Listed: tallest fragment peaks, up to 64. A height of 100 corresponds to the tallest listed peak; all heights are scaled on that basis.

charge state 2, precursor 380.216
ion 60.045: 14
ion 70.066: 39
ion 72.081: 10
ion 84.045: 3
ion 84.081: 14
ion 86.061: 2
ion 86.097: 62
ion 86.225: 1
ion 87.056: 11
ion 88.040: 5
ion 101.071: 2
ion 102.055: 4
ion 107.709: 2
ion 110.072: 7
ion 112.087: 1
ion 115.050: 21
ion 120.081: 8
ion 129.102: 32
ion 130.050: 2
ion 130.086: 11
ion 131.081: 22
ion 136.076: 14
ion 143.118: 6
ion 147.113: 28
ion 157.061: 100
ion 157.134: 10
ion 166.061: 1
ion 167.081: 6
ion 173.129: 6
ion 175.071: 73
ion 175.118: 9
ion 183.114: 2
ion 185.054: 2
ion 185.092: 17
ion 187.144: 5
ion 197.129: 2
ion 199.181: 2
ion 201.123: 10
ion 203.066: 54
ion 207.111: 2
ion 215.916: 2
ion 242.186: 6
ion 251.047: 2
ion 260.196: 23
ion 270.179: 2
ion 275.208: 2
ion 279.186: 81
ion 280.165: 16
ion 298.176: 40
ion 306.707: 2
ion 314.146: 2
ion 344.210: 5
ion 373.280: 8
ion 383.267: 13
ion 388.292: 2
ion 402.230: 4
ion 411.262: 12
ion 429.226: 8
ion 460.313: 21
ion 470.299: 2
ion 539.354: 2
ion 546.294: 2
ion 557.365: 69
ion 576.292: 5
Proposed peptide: SDPSIIK (confidence 95%)
Molecular formula: C33H58N8O12
Organism: Frankia alni
Neutral mass: 758.417 Da
Order not shown by the fragments: S1-D2
Annotated peaks: 147.113 = y1+ | 260.196 = y2+ | 373.280 = y3+ | 460.313 = y4+ | 557.365 = y5+ | 279.186 = y5++ | 203.066 = b2+ | 129.102 = y1-H2O+ | 130.086 = y1-NH3+ | 242.186 = y2-H2O+ | 539.354 = y5-H2O+ | 270.179 = y5-H2O++ | 185.054 = b2-H2O+ | 60.045 = a1+ | 175.071 = a2+ | 167.081 = PS-H2O internal | 173.129 = SI-CO internal | 183.114 = SI-H2O internal | 185.092 = PS internal | 201.123 = SI internal | 280.165 = PSI-H2O internal | 298.176 = PSI internal | 411.262 = PSII internal | 70.066 = imm. P | 84.081 = imm. K-NH3 | 86.097 = imm. L/I | 88.040 = imm. D

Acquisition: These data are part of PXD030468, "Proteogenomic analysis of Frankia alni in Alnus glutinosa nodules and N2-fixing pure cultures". Sample organism: Frankia alni. Proteogenomic comparison of the nitrogen-fixing actinobacterium Frankia alni in symbiosis (Alnus glutinosa root nodules, 21 days after inoculation) with nitrogen-replete pure cultures grown on propionate and ammonium. Proteins were quantified by spectral counting to find those more or less abundant in nodules. Proteolytic enzyme: trypsin. Instrument = Q Exactive HF.